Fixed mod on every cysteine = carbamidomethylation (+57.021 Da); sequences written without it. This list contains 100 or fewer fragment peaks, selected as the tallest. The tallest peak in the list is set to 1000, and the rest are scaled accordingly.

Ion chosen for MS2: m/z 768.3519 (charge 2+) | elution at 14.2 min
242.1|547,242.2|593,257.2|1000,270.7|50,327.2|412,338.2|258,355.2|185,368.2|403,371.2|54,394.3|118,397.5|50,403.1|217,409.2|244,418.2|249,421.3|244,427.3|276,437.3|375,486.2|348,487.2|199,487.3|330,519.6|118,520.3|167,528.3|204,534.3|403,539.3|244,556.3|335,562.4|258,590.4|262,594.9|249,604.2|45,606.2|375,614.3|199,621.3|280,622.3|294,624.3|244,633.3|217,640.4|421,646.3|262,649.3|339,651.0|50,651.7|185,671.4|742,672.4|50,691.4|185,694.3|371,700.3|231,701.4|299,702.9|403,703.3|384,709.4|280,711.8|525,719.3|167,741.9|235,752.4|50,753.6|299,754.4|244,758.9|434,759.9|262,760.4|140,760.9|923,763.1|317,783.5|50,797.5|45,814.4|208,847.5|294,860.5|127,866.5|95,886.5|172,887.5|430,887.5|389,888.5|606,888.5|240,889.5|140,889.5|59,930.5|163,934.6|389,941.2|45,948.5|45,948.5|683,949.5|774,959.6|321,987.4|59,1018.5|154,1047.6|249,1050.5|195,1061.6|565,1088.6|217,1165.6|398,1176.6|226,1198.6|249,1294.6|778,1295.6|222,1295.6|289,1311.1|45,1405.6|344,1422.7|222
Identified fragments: 338.2 [y2 +YR], 437.3 [y3 +V], 671.4 [y5 +YA], 887.5 [y7 +SE], 1050.5 [y8 +Y], 1165.6 [y9 +D], 1294.6 [y10 +E], 1422.7 [y11 +Q], 711.8 [y11++], 242.2 [b2 +LQ], 371.2 [b3 +E], 486.2 [b4 +D], 649.3 [b5 +Y], 1198.6 [b10], 783.5 [y6-NH3], 719.3 [b6-NH3], 847.5 [b7-H2O], 621.3 [a5], 672.4 [y5 M+1], 1295.6 [y10 M+1]
Peptide: LQEDYSEYAVYR, probability 0.99
Calculated mass: 1534.6940 Da
Protein match: Inactive metallocarboxypeptidase ECM14 (ECM14, P38836)
Residues: 25-36
Specificity: one end was not made by the enzyme
Stretches of unproven order: S6-E7, Y8-A9, Y11-R12

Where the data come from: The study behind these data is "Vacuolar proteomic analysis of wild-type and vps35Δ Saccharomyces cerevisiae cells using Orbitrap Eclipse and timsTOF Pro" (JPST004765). The sample originates from Saccharomyces cerevisiae. Experimental condition: strain: BY4741; material: isolated vacuoles; genotype: wild type; time: stationary phase. Protein digestion was performed with trypsin. Fragment m/z values are accurate only to about 0.5.